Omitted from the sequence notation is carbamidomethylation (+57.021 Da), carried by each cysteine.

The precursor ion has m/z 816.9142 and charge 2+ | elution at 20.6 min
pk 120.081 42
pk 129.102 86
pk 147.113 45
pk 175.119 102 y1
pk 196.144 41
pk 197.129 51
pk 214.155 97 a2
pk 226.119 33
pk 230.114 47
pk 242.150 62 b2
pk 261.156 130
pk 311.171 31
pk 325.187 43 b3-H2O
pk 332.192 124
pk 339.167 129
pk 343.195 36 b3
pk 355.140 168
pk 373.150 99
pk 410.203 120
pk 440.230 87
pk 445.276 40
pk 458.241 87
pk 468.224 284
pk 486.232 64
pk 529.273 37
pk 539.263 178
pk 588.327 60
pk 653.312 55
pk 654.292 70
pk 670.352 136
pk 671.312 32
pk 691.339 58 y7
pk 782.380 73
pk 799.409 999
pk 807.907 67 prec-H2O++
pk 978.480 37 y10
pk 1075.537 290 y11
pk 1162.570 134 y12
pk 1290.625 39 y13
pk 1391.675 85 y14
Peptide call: QLTQSPSSLSASVGDR, 0.90
Calculated mass: 1631.8115 Da; Precursor error: +1.5 ppm; Explained intensity: 24%; Observed mass: 1631.814 Da; Residues the ladder does not order: Q1-L2, S7-L9, S10-D15

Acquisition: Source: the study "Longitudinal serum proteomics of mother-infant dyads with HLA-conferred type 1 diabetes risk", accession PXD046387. The sample was obtained from Homo sapiens. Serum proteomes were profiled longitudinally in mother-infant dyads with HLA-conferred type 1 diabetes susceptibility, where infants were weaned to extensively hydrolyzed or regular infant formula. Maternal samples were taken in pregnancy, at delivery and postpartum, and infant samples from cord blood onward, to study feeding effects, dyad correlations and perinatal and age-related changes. Peptides were produced with trypsin as the protease. Which instrument and fragmentation? Q Exactive HF and HCD.